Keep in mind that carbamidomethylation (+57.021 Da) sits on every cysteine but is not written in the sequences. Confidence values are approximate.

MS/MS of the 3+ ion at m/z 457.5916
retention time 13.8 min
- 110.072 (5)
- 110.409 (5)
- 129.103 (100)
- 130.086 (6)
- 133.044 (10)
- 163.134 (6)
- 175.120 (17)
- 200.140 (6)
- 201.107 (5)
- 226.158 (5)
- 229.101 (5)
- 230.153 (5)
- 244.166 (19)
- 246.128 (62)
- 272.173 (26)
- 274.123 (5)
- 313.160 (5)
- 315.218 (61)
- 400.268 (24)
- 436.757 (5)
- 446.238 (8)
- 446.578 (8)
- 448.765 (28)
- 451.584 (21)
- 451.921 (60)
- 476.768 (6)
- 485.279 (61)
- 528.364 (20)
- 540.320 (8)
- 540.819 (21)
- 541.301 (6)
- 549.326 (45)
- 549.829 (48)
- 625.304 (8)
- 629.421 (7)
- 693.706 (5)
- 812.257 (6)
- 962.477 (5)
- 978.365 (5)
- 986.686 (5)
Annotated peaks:
* 175.120 = y1 +R
* 272.173 = y2 +P
* 400.268 = y3 +K
* 528.364 = y4 +K
* 629.421 = y5 +T
* 436.757 = y7^2 +NE
* 485.279 = y8^2 +P
* 549.326 = y9^2 +K
* 274.123 = b2 +CI
* 476.768 = y8-NH3^2
* 540.320 = y9-H2O^2
* 540.819 = y9-NH3^2
* 541.301 = b9-H2O^2
* 133.044 = a1
* 246.128 = a2
* 451.584 = parent-H2O^3
* 451.921 = parent-NH3^3
* 226.158 = internal-KP
* 230.153 = internal-TK
* 549.829 = y9^2+i
Putative IDs:
- CIKPNETKKPR (99%)
Modified residues: only the fixed ones
Elemental formula: C58H103N19O17S
Calculated mass: 1369.7500 Da
Mass error: +2.2 ppm
Matched intensity: 61%
Cleavages seen: 8 of 10
Source protein: Unconventional myosin-Ie (MYO1E, Q12965)
Protein positions: 586-596
Neutral mass: 1369.753 Da

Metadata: The material is from Homo sapiens. Sample details: strain: HUVEC; material: endothelial cell lysate immunoprecipitate; treatment: VEGF; time: 10 min; extract: control IP (mouse IgG); method: nanoLC-MS/MS Q Exactive, label-free DDA. Enzyme used for proteolysis: trypsin. Fragmentation type: HCD.